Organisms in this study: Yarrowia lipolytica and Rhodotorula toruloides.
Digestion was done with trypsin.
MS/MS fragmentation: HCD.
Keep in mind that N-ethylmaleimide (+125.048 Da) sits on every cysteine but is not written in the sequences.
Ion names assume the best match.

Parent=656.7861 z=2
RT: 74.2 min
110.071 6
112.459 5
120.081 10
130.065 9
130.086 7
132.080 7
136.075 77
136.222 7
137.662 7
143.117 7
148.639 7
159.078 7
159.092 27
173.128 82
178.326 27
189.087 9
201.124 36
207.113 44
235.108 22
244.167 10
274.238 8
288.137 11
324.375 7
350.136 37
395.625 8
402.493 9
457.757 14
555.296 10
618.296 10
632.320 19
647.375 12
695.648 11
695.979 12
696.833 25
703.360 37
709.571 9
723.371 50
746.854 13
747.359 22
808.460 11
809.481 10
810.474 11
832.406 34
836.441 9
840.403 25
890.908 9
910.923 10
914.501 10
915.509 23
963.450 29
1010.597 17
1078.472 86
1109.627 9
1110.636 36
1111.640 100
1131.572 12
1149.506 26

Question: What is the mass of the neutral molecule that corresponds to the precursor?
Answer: It is 1311.558 Da, since (m/z − 1.00728) × 2 gives that value.

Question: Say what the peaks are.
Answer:
y4	632.320
y5	703.360
y6	832.406
y7	963.450
y8	1078.472
y9	1149.506
b2	235.108
b3	350.136
a2	207.113
immonium F	120.081
immonium Y	136.075

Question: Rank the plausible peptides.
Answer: YADMEAYFFR (99%)

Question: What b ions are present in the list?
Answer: b2 and b3.

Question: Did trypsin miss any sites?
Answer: It has none.

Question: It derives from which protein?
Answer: Glycosyltransferase family 90 protein (Rt10032_c02g1158, A0A511K9W3, Rhodotorula toruloides), residues 727 to 736 (not unique: other genes encoding it, 2).

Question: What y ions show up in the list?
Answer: y4, y5, y6, y7, y8 and y9.